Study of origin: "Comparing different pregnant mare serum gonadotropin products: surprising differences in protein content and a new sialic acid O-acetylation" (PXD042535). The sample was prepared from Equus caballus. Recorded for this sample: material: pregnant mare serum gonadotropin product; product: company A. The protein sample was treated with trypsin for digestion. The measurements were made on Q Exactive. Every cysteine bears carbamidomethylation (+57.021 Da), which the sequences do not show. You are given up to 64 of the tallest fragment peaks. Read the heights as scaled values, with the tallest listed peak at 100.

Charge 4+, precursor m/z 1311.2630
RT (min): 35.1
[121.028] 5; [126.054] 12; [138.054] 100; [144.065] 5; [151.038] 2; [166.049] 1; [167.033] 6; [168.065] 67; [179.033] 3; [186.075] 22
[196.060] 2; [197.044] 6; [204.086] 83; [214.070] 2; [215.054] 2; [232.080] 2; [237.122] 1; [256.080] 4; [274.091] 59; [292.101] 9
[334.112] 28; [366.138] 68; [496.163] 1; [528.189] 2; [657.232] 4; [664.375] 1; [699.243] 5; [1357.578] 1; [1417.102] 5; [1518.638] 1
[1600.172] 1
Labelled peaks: no ion series assigned
Candidate sequences: unassigned
Observed mass: 5241.023 Da